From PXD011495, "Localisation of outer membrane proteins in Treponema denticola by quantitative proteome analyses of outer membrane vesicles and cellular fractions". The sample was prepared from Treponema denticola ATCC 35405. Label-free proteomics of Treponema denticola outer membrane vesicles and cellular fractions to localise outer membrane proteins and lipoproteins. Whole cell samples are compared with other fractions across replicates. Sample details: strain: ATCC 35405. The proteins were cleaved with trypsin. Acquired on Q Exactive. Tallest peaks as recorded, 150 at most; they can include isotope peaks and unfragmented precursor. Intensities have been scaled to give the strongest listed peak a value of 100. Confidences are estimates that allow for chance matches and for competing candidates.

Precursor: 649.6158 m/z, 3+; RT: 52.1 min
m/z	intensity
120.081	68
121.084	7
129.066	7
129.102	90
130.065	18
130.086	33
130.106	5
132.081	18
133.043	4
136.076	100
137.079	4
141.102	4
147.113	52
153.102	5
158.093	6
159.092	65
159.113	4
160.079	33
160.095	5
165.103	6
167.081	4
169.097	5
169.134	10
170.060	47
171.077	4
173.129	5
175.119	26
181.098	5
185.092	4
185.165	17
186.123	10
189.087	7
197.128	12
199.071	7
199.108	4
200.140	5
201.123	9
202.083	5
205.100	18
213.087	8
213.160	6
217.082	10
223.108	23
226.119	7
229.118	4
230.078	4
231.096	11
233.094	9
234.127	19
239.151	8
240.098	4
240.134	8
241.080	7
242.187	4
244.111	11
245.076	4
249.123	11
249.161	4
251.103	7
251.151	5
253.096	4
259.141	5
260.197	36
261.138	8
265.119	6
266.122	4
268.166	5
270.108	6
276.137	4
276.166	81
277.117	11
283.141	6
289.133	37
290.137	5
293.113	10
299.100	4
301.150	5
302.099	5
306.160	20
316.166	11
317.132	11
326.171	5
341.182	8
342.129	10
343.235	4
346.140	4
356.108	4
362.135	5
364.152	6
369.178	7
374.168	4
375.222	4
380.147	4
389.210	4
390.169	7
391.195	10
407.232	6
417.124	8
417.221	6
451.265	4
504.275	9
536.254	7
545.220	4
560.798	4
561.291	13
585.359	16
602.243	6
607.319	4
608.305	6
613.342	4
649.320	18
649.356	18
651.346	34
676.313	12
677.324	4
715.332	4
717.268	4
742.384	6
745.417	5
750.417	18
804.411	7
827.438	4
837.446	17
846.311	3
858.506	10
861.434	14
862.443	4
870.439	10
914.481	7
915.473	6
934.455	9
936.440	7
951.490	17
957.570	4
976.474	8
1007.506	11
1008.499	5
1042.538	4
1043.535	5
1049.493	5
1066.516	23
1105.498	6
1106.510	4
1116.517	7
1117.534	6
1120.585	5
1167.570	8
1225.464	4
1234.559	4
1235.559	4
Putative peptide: WFESYEEDGKDGEDIK
Est. probability: 99%
Monoisotopic mass: 1945.8218 Da; Protein match: Methyl-accepting chemotaxis protein (TDE_1054, Q73NU8); Protein positions: 76-91; Precursor neutral mass: 1945.826 Da; Order taken from the database: W1-Y5
Explained peaks:
ion	m/z
immonium F	120.081
immonium F iso1	121.084
y1-H2O	129.102
y1-NH3	130.086
y1-H2O iso1	130.106
immonium Y	136.076
immonium Y iso1	137.079
y1	147.113
immonium W	159.092
immonium W iso1	160.095
y2-H2O	242.187
y2	260.197
int(DGK)	301.150
int(EDG)	302.099
a2	306.160
int(FES-H2O)	346.140
int(ESY-H2O)	362.135
int(FES)	364.152
y3	375.222
int(ESY)	380.147
int(DGED)	417.124
y4	504.275
y5	561.291
y6	676.313
y7	804.411
y8	861.434
y8 iso1	862.443
y9	976.474
y10	1105.498
y10 iso1	1106.510
y11	1234.559
y11 iso1	1235.559